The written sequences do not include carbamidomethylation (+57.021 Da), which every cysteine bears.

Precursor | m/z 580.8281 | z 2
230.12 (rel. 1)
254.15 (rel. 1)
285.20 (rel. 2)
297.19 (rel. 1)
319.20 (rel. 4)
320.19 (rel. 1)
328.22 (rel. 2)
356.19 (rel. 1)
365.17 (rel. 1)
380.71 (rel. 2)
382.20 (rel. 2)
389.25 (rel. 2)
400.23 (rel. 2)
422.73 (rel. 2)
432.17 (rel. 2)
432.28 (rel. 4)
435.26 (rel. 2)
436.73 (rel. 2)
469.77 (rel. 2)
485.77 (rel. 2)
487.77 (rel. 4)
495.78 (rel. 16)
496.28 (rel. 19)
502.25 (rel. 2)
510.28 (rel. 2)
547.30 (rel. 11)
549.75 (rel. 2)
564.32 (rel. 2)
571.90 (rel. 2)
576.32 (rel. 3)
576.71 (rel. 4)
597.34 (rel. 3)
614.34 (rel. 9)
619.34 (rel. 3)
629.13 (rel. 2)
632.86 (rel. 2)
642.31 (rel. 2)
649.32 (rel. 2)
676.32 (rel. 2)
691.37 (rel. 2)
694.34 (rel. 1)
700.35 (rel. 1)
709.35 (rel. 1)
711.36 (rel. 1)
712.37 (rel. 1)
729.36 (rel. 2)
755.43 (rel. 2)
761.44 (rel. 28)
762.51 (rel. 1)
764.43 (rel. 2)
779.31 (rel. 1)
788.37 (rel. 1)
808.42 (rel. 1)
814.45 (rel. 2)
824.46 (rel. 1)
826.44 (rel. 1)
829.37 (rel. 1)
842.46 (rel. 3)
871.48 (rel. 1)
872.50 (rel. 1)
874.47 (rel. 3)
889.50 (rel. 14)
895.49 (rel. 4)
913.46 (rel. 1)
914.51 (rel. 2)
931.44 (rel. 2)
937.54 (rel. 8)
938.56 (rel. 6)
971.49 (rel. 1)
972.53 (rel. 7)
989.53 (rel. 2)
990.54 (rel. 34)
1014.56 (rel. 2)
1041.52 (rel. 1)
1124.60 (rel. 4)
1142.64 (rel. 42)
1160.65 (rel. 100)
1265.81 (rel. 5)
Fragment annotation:
319.20 y3 +ATK
432.28 y4 +L
547.30 y5 +D
761.44 y6 +K(hib)
889.50 y7 +Q
990.54 y8 +T
495.78 y8++
400.23 b4
614.34 b5 +K(hib)
842.46 b7 +DL
1014.56 b9 +AT
871.48 y7-H2O
436.73 y7-NH3++
972.53 y8-H2O
254.15 b3-H2O
711.36 b6-H2O
356.19 b6-H2O++
824.46 b7-H2O
895.49 b8-H2O
1160.65 parent
496.28 y8++ isotope
Sequences that fit:
1) GLTQK(hib)DLATK, strong
Modifications: hydroxyisobutyrylation on K5; Calculated monoisotopic mass: 1159.6449 Da; Precursor error: -2.8 ppm; Bond coverage: 7 of 9; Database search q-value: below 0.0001; Protein's organism: Mus musculus; Order taken from the database: G1-L2, A8-T9

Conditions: The sample analysed here came from Mus musculus. Experimental condition: material: kidney. Proteolysis was carried out with trypsin. Spectrometer: timsTOF Pro. Charge deconvolution was applied to those fragments whose charge was readable.